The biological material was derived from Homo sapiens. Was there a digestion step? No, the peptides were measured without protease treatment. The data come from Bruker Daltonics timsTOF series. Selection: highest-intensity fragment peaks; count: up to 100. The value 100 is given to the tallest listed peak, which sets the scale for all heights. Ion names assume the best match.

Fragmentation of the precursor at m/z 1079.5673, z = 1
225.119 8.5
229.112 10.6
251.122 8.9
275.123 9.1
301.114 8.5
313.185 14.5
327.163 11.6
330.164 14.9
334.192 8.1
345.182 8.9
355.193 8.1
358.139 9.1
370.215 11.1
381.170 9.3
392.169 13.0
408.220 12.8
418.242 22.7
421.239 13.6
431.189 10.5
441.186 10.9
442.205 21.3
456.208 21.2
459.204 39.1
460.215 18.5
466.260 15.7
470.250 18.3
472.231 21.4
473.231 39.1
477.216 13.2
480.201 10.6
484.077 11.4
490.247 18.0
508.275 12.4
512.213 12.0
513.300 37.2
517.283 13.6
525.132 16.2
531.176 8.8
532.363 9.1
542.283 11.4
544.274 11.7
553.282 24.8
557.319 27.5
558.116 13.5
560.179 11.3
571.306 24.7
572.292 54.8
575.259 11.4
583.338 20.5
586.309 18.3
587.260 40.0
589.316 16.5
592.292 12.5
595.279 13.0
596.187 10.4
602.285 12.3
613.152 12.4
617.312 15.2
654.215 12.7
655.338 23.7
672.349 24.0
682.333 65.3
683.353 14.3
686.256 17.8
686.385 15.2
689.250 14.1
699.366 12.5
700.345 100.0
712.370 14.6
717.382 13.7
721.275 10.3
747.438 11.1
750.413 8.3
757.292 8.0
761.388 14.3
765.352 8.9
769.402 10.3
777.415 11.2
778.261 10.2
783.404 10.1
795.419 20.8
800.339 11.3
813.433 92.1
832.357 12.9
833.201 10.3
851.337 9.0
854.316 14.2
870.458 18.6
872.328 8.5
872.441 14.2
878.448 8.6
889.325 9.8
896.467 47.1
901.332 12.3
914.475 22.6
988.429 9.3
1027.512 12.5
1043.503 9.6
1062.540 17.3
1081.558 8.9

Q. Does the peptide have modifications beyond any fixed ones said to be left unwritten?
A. None.

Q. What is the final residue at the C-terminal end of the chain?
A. Phenylalanine (F)

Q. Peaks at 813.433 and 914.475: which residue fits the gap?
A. gap=101.042; residue=threonine (T); residue mass=101.048

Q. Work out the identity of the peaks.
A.
- y(4), 508.275
- y(6) +EL, 750.413
- b(2) +VE, 229.112
- b(3) +T, 330.164
- b(4) +E, 459.204
- b(5) +L, 572.292
- b(6) +Q, 700.345
- b(7) +L, 813.433
- b(8) +T, 914.475
- b(4)-H2O, 441.186
- b(6)-H2O, 682.333
- b(7)-H2O, 795.419
- b(8)-H2O, 896.467
- a(6), 672.349
- prec-NH3, 1062.540
- internal TELQ, 472.231
- b(4) isotope, 460.215

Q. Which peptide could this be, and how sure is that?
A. VETELQLTF (strong)

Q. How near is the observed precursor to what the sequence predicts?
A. The theoretical value, m/z 1079.5619, yields a relative error of +5.0 ppm.